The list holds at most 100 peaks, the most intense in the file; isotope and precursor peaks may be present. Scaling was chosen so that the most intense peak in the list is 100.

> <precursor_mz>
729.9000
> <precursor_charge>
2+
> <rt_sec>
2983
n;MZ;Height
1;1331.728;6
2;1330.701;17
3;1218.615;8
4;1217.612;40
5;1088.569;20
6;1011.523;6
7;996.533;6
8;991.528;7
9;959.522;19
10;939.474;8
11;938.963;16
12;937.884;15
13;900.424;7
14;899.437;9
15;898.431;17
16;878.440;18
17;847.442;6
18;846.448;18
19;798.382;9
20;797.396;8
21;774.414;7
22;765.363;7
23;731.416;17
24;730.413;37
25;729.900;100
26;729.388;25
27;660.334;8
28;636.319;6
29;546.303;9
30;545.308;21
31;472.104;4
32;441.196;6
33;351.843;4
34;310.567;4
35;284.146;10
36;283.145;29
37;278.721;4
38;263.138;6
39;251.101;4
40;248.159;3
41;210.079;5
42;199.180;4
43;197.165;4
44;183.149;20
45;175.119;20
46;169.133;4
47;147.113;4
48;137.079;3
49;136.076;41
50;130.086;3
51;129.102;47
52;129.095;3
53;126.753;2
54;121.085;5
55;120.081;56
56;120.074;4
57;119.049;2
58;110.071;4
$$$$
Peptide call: KLEQ[+0.9840]LDWTVGLR
ID confidence: confident, 99%
Formula: C66H107N17O20
Share of listed intensity explained: 30%
Bond coverage: 6 of 11
Order not shown by the fragments: D6-L11
Peak annotations:
ion	m/z
prec++	729.90
y10+	1217.61
y1+	175.12
y9+	1088.57
y8+	959.52
y7+	846.45
y11+	1330.70
y10+ isotope	1218.62

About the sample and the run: Taxon: Homo sapiens. Cleavage enzyme: trypsin. Fragmentation was done with HCD.